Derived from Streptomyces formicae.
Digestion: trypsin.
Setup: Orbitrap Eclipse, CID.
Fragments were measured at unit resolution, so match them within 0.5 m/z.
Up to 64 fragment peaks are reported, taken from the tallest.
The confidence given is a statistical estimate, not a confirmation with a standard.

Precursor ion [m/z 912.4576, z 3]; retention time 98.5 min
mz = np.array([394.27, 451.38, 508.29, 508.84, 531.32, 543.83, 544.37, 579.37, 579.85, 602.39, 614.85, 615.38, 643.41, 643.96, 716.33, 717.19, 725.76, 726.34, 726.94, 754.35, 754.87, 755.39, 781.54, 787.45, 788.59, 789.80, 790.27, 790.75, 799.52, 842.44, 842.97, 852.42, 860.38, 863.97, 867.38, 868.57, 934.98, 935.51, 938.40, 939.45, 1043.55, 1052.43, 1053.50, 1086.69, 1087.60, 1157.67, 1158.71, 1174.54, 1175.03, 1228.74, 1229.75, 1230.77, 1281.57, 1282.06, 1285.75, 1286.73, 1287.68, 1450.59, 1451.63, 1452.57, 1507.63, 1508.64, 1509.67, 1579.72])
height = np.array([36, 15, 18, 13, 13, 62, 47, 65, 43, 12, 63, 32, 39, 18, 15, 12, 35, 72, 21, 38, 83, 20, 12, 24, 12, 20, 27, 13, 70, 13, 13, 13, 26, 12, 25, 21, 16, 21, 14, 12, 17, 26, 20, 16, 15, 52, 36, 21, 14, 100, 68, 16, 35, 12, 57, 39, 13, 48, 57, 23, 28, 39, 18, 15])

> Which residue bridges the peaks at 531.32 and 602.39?
With a residue mass of 71.04, alanine (A) matches the gap of 71.07.

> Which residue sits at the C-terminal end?
Arginine, i.e. R.

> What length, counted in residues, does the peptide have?
Residues: 23.

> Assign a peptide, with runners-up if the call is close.
1. (tmtpro)-ILANALDAAAGPDWNADTDFDVR (very high, 99%)

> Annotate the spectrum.
1228.74 → b10
1229.75 → b10 iso1
1285.75 → b11
1157.67 → b9
1450.59 → y12
1286.73 → b11 iso1
643.41 → b11(2+)
754.35 → y13(2+)
1158.71 → b9 iso1
1281.57 → b22(2+)
725.76 → y12(2+)
1507.63 → y13
790.27 → y14(2+)
1052.43 → y9
867.38 → y7
787.45 → b5
1174.54 → b20(2+)
1053.50 → y9 iso1
508.29 → b7(2+)
934.98 → b16(2+)
1086.69 → b8
716.33 → b4
938.40 → y8
842.44 → b14(2+)
531.32 → b2
602.39 → b3
788.59 → b5 iso1

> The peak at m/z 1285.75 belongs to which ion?
m/z 1285.75 = b11; the first 11 residues (ILANALDAAAG), charge 1+.

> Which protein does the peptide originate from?
Putative restriction endonuclease domain-containing protein (KY5_5110c, A0A291QEZ1), residues 54 to 76.

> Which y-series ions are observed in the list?
y7, y8, y9, y12, y13 and y14.

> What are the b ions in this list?
b2, b3, b4, b5, b7, b8, b9, b10, b11, b14, b16, b20 and b22.